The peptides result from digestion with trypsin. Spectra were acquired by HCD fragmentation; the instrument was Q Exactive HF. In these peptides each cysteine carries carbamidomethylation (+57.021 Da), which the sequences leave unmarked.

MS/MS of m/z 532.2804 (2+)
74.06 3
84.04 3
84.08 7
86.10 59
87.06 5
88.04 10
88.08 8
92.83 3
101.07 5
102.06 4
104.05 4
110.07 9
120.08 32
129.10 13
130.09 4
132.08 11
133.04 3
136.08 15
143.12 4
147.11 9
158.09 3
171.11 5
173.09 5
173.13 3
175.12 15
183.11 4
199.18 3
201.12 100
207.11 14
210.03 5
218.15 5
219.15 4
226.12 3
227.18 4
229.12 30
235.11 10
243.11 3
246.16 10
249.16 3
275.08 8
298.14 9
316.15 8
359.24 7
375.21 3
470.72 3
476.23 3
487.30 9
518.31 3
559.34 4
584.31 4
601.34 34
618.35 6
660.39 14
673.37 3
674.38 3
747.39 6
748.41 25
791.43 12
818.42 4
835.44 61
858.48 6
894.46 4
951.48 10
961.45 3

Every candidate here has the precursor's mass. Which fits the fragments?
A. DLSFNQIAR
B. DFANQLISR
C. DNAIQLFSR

Option A, DLSFNQIAR. How many b and y ions match? 9 for A, 1 for B and 1 for C.

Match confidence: confident
Annotation: 84.04 is immonium Q-NH3, 86.10 is immonium L/I, 87.06 is immonium N, 88.04 is a1, 101.07 is immonium Q, 120.08 is immonium F, 158.09 is y1-NH3, 175.12 is y1, 201.12 is a2, 207.11 is internal-SF-CO, 229.12 is b2, 235.11 is internal-SF, 243.11 is internal-NQ, 246.16 is y2, 298.14 is b3-H2O, 316.15 is b3, 359.24 is y3, 487.30 is y4, 584.31 is y5-NH3, 601.34 is y5, 748.41 is y6, 835.44 is y7